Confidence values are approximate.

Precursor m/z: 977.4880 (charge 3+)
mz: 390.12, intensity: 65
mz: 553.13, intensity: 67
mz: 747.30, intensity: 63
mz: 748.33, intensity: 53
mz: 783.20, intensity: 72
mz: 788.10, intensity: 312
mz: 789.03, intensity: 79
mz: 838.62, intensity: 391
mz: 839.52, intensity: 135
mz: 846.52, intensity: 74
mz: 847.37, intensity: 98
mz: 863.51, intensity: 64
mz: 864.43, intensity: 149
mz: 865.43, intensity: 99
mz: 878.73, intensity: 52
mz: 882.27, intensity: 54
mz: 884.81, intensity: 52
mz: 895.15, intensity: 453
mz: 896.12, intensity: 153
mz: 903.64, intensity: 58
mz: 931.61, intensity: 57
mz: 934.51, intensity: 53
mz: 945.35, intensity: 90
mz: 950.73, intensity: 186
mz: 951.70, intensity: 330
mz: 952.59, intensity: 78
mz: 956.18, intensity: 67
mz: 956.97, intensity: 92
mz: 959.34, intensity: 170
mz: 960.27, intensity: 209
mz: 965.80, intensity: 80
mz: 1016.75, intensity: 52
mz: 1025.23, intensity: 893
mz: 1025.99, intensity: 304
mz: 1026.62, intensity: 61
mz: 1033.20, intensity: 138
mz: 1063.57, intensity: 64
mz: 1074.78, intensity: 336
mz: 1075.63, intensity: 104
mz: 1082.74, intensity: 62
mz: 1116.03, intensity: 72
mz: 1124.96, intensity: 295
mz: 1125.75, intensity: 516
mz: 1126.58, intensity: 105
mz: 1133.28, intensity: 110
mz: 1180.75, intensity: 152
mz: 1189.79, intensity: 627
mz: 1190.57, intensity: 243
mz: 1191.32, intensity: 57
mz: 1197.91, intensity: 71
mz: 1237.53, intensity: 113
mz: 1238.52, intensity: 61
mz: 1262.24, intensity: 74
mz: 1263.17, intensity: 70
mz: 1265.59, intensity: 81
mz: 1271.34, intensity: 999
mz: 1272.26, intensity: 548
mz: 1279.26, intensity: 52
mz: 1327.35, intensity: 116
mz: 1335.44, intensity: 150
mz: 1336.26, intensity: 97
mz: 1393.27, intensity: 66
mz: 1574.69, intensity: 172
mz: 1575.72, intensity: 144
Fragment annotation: y9 (1063.57), y11 +SD (1265.59), y14 +PVL (1574.69), y14 2+ (788.10), y15 2+ +T (838.62), y16 2+ +L (895.15), y17 2+ +I (951.70), y18 2+ +F (1025.23), y19 2+ +V (1074.78), y20 2+ +T (1124.96), y21 2+ +E (1189.79), y22 2+ +Y (1271.34), y23 2+ +Q (1335.44), b3 +M(+15.99)NQ (390.12), b4 +Y (553.13), b6 +ET (783.20), b7 +V (882.27), y21-H2O 2+ (1180.75), y22-H2O 2+ (1262.24), b7-H2O (864.43), b10-H2O (1237.53), b7-H2O M+1 (865.43), y14 M+1 (1575.72)
Peptide candidates:
1. M(+15.99)NQYETVFILTPVLSDEQMKETVAK, secure
Modifications: oxidation on M1
Chemical formula: C129H208N30O43S2
Precursor error: -1.1 ppm
Share of listed intensity explained: 56%
Residues whose order the peaks leave open: M1-N2, P12-L14, S15-D16, E17-K25

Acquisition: enzyme=trypsin. Instrument: LTQ Orbitrap Velos; fragmentation: CID. Fragments were measured at unit resolution, so match them within 0.5 m/z.